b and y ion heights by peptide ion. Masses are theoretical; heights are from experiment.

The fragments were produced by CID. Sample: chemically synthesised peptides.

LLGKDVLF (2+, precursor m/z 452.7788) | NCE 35
<pre>
166.086(27.00%) (y1)
227.175(30.00%) (b2)
279.170(5.00%) (y2)
339.695(5.00%) (y6(2+))
370.239(8.00%) (b7(2+))
378.239(2.00%) (y3)
396.237(3.00%) (y7(2+))
527.319(2.00%) (b5)
626.387(8.00%) (b6)
678.382(100.00%) (y6)
739.471(60.99%) (b7)
791.466(6.00%) (y7)
</pre>

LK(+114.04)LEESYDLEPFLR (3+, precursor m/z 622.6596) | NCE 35
<pre>
266.666(13.00%) (y4(2+))
288.203(2.00%) (y2)
331.187(1.00%) (y5(2+))
356.229(6.00%) (b2)
387.729(4.00%) (y6(2+))
407.719(1.00%) (b6(2+))
435.271(4.00%) (y3)
445.243(3.00%) (y7(2+))
469.313(4.00%) (b3)
489.251(5.00%) (b7(2+))
526.774(5.00%) (y8(2+))
532.324(100.00%) (y4)
546.764(22.00%) (b8(2+))
570.290(2.00%) (y9(2+))
598.356(4.00%) (b4)
603.306(37.99%) (b9(2+))
661.367(35.01%) (y5)
667.827(81.01%) (b10(2+))
716.354(1.00%) (b11(2+))
727.398(4.00%) (b5)
755.875(3.00%) (y12(2+))
774.451(9.00%) (y6)
789.888(1.00%) (b12(2+))
814.430(4.00%) (b6)
846.430(6.00%) (b13(2+))
889.478(10.00%) (y7)
977.494(4.00%) (b7)
1092.521(7.00%) (b8)
1205.605(2.00%) (b9)
1334.647(3.00%) (b10)
</pre>

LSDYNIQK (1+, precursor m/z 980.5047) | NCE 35
<pre>
275.171(3.00%) (y2)
316.150(3.00%) (b3)
388.255(14.00%) (y3)
479.214(3.00%) (b4)
502.298(18.01%) (y4)
593.257(35.01%) (b5)
665.362(100.00%) (y5)
706.341(45.00%) (b6)
780.389(20.00%) (y6)
834.399(20.00%) (b7)
867.421(5.00%) (y7)
</pre>

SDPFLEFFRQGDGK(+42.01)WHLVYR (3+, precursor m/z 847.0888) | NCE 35
<pre>
437.251(27.76%) (y3)
447.187(5.56%) (b4)
522.293(11.11%) (y7(2+))
550.335(88.88%) (y4)
560.271(11.11%) (b5)
634.309(5.56%) (b10(2+))
687.394(22.22%) (y5)
689.314(11.11%) (b6)
700.857(5.56%) (y11(2+))
778.908(16.66%) (y12(2+))
833.897(5.56%) (b14(2+))
836.383(11.11%) (b7)
873.473(16.66%) (y6)
925.976(50.00%) (y14(2+))
926.936(16.66%) (b15(2+))
983.451(5.56%) (b8)
990.497(100.00%) (y15(2+))
995.466(11.11%) (b16(2+))
1043.578(5.56%) (y7)
1047.039(61.08%) (y16(2+))
1052.008(11.11%) (b17(2+))
1100.600(27.76%) (y8)
1101.542(22.22%) (b18(2+))
1120.574(27.76%) (y17(2+))
1139.552(5.56%) (b9)
1169.100(44.44%) (y18(2+))
1183.074(5.56%) (b19(2+))
1439.659(16.66%) (b12)
</pre>

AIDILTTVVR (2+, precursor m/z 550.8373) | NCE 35
<pre>
175.119(33.01%) (y1)
185.128(11.00%) (b2)
274.187(24.00%) (y2)
288.179(5.00%) (y5(2+))
300.155(30.00%) (b3)
344.721(5.00%) (y6(2+))
373.256(21.00%) (y3)
401.263(25.00%) (y7(2+))
413.239(46.00%) (b4)
458.777(7.00%) (y8(2+))
474.303(40.99%) (y4)
515.319(26.00%) (y9(2+))
526.324(68.02%) (b5)
575.351(100.00%) (y5)
627.371(32.01%) (b6)
688.435(81.01%) (y6)
728.419(12.00%) (b7)
801.519(27.00%) (y7)
827.487(16.00%) (b8)
916.546(62.99%) (y8)
926.556(39.99%) (b9)
</pre>

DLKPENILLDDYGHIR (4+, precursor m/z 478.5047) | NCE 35
<pre>
227.637(1.00%) (b4(2+))
229.118(4.00%) (b2)
323.177(3.00%) (y5(2+))
330.166(3.00%) (y8(3+))
349.179(3.00%) (b6(2+))
357.213(1.00%) (b3)
367.861(18.99%) (y9(3+))
380.690(4.00%) (y6(2+))
405.721(30.00%) (b7(2+))
438.204(18.01%) (y7(2+))
443.570(1.00%) (y11(3+))
454.266(2.00%) (b4)
462.263(25.00%) (b8(2+))
494.746(100.00%) (y8(2+))
518.805(3.00%) (b9(2+))
551.288(66.99%) (y9(2+))
561.634(41.99%) (y14(3+))
583.309(1.00%) (b5)
607.830(6.00%) (y10(2+))
697.352(23.00%) (b6)
810.436(17.00%) (b7)
923.520(1.00%) (b8)
</pre>

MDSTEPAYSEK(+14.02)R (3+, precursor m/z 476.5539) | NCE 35
<pre>
247.075(17.00%) (b2)
317.230(1.00%) (y2)
334.107(2.00%) (b3)
384.206(1.00%) (y6(2+))
432.732(10.00%) (y7(2+))
435.154(1.00%) (b4)
497.254(10.00%) (y8(2+))
547.777(12.00%) (y9(2+))
591.293(100.00%) (y10(2+))
648.807(93.02%) (y11(2+))
</pre>